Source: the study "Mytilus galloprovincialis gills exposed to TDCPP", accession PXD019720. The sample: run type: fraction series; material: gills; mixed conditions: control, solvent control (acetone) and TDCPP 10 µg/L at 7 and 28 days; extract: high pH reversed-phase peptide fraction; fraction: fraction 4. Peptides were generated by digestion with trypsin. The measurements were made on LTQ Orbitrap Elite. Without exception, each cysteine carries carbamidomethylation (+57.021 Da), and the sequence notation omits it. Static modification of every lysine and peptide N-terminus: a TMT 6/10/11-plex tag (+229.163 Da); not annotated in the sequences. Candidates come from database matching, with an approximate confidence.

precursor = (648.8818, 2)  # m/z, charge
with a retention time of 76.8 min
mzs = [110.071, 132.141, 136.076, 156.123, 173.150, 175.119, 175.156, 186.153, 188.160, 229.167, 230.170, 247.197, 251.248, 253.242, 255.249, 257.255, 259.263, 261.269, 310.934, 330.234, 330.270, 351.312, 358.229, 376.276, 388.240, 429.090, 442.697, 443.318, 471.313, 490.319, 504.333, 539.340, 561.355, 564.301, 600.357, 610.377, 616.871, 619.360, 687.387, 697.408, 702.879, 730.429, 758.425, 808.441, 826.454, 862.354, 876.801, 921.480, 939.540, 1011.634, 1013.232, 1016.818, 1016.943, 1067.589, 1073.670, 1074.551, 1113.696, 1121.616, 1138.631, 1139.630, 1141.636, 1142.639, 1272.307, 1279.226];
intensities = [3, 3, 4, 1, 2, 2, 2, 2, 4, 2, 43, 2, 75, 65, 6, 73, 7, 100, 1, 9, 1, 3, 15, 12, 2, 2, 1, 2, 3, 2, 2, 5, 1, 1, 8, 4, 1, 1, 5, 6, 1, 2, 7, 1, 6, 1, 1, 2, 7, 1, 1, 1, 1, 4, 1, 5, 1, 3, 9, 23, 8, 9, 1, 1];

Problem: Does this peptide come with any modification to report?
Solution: Modifications to report: none.

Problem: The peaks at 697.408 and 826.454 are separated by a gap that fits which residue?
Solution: A gap of 129.046 fits glutamate (E), residue mass 129.043.

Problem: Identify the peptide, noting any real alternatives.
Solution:
  QIESAYK, high

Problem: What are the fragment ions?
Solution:
m/z 136.076: immonium Y
m/z 230.170: intact tag
m/z 330.234: a1
m/z 358.229: b1
m/z 376.276: y1
m/z 443.318: a2
m/z 471.313: b2
m/z 539.340: y2
m/z 600.357: b3
m/z 610.377: y3
m/z 687.387: b4
m/z 697.408: y4
m/z 730.429: a5
m/z 758.425: b5
m/z 808.441: y5-18
m/z 826.454: y5
m/z 939.540: y6

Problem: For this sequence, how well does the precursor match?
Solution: A theoretical m/z of 648.8818 puts the error at 0.0 ppm.